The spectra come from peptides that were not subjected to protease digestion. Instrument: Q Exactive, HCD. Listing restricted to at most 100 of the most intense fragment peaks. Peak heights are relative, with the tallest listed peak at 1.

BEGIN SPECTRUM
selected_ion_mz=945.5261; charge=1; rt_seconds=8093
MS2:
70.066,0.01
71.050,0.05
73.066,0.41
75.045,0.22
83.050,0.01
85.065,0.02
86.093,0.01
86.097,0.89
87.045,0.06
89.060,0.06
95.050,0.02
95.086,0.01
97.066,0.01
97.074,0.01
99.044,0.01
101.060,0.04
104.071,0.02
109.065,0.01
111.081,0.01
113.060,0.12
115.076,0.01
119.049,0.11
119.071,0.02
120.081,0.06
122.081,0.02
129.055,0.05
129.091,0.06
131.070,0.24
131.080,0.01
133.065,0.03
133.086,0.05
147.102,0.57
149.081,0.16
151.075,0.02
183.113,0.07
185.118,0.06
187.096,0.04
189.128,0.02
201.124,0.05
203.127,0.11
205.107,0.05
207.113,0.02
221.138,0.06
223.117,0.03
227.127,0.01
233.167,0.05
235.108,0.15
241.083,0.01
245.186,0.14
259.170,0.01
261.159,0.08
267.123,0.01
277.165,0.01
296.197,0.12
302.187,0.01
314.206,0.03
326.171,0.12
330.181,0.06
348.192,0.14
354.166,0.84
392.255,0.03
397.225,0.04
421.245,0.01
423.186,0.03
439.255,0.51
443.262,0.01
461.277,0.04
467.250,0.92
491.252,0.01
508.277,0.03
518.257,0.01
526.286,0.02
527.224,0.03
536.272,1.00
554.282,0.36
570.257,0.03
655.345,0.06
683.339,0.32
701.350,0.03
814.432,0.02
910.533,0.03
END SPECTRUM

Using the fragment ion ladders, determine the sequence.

Precursor m/z = 945.5261, charge = 1+, neutral mass = 944.519 Da.

b-ion ladder, read starting at the N-terminus, from a single proton (1.007):
b2 241.083: +240.076 = possibly C + H
b3 354.166: +113.083 = L/I
b4 467.250: +113.084 = L/I
b5 554.282: +87.032 = S
b6 701.350: +147.068 = F
b7 814.432: +113.082 = L/I
From the final b ion to the whole peptide (MH+ minus water): 113.08 = L/I

Result: <gap 240.076>LLSFLL, incomplete where a mass is shown. I and L are not distinguished.

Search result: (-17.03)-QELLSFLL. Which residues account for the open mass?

(-17.03)-QE weighs 240.075, for the gap of 240.076.
Its calculated mass is 944.522 Da, and the precursor gives 944.519.

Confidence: 0.99
Fragment annotation:
536.272  b5-H2O
467.250  b4
86.097  imm. L/I
354.166  b3
439.255  a4
554.282  b5
683.339  b6-H2O
235.108  SF internal
245.186  y2
348.192  LSF internal
326.171  a3
296.197  LLS-H2O internal
261.159  FL internal
183.113  LS-H2O internal
330.181  LSF-H2O internal
120.081  imm. F
233.167  FL-CO internal
201.124  LS internal
461.277  y4-H2O
701.350  b6
314.206  LLS internal
392.255  y3
814.432  b7
526.286  a5
207.113  SF-CO internal
241.083  b2